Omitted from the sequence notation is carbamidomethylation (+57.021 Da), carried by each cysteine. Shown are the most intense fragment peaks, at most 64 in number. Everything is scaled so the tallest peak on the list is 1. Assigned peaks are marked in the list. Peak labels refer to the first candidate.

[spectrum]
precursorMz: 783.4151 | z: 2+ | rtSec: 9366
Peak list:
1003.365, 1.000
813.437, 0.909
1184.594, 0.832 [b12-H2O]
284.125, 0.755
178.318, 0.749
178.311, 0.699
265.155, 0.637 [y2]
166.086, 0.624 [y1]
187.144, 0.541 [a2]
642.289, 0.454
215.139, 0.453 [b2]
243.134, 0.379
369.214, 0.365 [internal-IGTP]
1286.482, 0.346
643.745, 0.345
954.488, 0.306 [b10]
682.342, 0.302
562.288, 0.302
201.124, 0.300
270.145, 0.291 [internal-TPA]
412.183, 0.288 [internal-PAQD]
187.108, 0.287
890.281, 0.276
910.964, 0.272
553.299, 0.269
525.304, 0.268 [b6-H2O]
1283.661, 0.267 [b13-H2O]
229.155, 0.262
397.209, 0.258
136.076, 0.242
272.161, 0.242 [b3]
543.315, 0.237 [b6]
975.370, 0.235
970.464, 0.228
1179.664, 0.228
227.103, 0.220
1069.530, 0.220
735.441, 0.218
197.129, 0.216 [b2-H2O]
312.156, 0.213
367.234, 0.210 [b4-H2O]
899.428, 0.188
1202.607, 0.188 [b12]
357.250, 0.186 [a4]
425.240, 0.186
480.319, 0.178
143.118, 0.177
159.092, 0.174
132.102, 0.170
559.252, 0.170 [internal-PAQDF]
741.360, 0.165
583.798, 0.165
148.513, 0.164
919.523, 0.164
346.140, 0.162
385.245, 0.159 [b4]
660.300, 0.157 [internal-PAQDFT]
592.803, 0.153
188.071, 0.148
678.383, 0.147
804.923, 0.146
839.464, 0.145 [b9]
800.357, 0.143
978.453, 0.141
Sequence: TIGIGTPAQDFTVVF
Estimated probability: 99%
Other contenders: -
Monoisotopic mass: 1564.8137 Da; Precursor mass error: +1.2 ppm; Share of listed intensity explained: 35%; Backbone bonds with an ion: 9 of 14

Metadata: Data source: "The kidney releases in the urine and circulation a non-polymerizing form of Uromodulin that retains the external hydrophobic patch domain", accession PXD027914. Species sampled: Homo sapiens. The proteins had been digested by chymotrypsin. Fragmentation was done with HCD.